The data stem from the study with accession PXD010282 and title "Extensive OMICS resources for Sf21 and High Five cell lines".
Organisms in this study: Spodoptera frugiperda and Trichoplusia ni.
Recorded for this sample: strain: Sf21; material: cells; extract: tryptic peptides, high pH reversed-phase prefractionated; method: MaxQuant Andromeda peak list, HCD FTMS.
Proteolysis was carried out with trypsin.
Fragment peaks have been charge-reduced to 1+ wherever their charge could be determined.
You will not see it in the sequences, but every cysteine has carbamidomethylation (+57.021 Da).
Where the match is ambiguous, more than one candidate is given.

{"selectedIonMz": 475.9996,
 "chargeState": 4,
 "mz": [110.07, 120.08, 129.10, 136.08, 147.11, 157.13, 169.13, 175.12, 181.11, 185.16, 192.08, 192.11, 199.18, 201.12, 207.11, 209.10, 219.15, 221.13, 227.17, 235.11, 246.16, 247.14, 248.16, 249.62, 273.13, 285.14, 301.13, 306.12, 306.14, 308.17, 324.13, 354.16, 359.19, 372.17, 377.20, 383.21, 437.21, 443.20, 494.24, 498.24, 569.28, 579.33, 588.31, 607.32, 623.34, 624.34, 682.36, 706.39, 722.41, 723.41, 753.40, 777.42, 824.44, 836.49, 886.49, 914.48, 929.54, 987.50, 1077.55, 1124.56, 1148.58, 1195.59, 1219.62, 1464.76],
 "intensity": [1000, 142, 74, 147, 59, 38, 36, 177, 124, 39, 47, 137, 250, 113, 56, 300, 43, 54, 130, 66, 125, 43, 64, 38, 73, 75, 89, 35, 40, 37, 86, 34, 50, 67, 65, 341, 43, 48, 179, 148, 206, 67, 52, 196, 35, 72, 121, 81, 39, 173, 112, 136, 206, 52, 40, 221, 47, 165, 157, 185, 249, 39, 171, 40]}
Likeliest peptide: HADLGLVAHYAALADHAR, probability 99%
Mods: none; Precursor mass error: -0.6 ppm; Explained intensity: 78%; Bond coverage: 16 of 17; Neutral mass: 1899.969 Da
Identified fragments:
ion	m/z
Imm-H	110.07
Imm-Y	136.08
y1	175.12
a2	181.11
y3++	192.11
int(YA-CO)	207.11
b2	209.10
int(YA)	235.11
y2	246.16
y4++	249.62
int(HY-CO)	273.13
y5++	285.14
int(HY)	301.13
b3-H2O	306.12
int(YAA)	306.14
int(VAH)	308.17
b3	324.13
int(AHY)	372.17
y7++	377.20
y3	383.21
b4	437.21
int(AHYA)	443.20
b5	494.24
y4	498.24
y5	569.28
a6	579.33
b6	607.32
y6	682.36
b7	706.39
y7	753.40
b8	777.42
y8	824.44
a9	886.49
b9	914.48
y9	987.50
b10	1077.55
y10	1124.56
b11	1148.58
y11	1195.59
b12	1219.62
y14	1464.76